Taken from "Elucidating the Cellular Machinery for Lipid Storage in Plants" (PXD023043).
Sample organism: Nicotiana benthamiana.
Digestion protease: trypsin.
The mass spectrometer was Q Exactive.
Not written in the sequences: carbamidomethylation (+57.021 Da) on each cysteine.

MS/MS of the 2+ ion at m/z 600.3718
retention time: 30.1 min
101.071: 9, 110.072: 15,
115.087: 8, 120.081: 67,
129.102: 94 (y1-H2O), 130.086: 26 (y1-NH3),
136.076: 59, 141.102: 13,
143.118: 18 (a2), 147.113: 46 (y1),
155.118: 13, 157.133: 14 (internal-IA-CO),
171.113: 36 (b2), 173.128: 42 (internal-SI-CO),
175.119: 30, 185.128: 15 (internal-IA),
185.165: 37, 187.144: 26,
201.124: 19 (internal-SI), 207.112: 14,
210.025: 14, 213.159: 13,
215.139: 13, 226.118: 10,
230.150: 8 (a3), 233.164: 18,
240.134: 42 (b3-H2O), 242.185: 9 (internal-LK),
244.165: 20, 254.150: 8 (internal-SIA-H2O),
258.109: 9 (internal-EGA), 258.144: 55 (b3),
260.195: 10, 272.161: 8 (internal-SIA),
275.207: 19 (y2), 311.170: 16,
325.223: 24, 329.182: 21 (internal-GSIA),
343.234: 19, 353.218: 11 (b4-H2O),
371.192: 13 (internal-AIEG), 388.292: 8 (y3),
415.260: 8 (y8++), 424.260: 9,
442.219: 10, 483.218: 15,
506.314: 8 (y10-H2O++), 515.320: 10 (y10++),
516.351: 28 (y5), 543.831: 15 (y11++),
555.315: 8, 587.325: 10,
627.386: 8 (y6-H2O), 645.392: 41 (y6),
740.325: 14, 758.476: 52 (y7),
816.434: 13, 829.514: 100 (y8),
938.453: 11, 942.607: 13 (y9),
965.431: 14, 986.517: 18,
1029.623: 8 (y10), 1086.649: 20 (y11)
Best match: LGSIAIEGALKK
ID confidence: 99%
Competing matches: none in contention
Mods: none | Molecular formula: C54H98N14O16 | Calculated mass: 1198.7285 Da | Precursor error: +0.4 ppm | Matched intensity: 59% | Bond coverage: 10 of 11 | Precursor neutral mass: 1198.729 Da | Order not fixed by the main ion series: G8-A9